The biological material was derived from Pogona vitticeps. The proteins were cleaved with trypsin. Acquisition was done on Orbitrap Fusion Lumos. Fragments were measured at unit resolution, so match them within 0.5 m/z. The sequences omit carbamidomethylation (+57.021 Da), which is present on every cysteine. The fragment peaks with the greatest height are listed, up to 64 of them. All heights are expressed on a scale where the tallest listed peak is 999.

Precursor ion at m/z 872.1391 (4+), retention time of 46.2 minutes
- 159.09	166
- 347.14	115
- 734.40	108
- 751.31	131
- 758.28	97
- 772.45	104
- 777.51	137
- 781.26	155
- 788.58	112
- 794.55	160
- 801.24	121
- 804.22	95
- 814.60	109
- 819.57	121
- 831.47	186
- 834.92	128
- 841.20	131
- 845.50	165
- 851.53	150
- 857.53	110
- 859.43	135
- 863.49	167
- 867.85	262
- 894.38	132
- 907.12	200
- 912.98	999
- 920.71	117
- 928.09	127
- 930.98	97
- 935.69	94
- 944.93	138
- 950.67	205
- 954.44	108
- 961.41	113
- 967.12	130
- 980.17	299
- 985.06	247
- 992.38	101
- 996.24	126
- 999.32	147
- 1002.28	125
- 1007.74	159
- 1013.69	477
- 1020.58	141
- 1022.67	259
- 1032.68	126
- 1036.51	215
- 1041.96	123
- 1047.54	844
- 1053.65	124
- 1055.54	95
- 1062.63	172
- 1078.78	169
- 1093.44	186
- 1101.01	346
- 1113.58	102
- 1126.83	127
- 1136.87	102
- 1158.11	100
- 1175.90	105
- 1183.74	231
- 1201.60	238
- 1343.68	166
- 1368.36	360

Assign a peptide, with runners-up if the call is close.
WCTTSDPEQEKCHNLQKCFSSQQLSCVK (very high)

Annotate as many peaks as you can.
  159.09 immonium W
  347.14 b2
  734.40 y6
  751.31 b6
  794.55 y19 3+
  845.50 y7-NH3
  867.85 parent-H2O 4+
  980.17 y24 3+
  1013.69 y25 3+
  1036.51 y9
  1047.54 y26 3+
  1062.63 y17 2+
  1126.83 y18 2+
  1183.74 y10
  1343.68 y11
  1368.36 y22 2+

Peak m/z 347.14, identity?
The ion b2 gives the peak at m/z 347.14; it corresponds to the first 2 residues (WC), charge 1+.

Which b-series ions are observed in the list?
b2 and b6.

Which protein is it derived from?
Serotransferrin (TF, A0A6J0T3Z2), residues 25 to 52; the same sequence is also encoded elsewhere (other genes: 1).